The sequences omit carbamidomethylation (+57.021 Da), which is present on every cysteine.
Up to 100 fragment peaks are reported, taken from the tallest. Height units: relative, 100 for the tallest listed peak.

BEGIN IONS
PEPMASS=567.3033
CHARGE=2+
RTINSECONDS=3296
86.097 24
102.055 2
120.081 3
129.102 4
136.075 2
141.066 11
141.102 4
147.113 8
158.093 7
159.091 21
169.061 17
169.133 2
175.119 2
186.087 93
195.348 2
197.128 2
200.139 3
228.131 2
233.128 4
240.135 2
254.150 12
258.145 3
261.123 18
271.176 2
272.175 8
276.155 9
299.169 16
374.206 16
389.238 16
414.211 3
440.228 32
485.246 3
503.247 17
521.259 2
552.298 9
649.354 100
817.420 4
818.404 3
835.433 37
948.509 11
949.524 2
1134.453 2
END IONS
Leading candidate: ANLWPYLEK (confidence 99%)
Chemical formula: C55H80N12O14
Monoisotopic mass: 1132.5917 Da
Precursor error: +0.3 ppm
Share of listed intensity explained: 83%
Bond coverage: 7 of 8
From protein: Aconitate hydratase A (RAM_25225, A0A9R0NZK6)
Location: 522-530
Measured neutral mass: 1132.592 Da
Order not fixed by the main ion series: A1-N2
Fragment ions: imm(L/I) 86.10, imm(E) 102.06, y1-H2O 129.10, imm(Y) 136.08, y1 147.11, a2 158.09, imm(W) 159.09, b2-NH3 169.06, b2 186.09, int. PY-CO 233.13, y2-H2O 258.15, int. PY 261.12, a3 271.18, y2 276.16, b3 299.17, int. PYL 374.21, y3 389.24, int. NLW 414.21, b4 485.25, int. PYLE 503.25, y4 552.30, y5 649.35, y6-H2O 817.42, y6-NH3 818.40, y6 835.43, y7 948.51

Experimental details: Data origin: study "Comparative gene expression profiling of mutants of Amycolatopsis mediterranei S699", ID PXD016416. The sample originates from Amycolatopsis mediterranei S699. Cells lysed in SDS/DTT buffer with heat-freeze cycles and bead beating, acetone/TCA precipitation, trypsin digestion (in-solution or in-gel), nanoLC C18 reversed-phase with data-dependent MS/MS on an Orbitrap. The sample: material: cells. Peptides were generated by digestion with trypsin. Analysis was carried out on Q Exactive.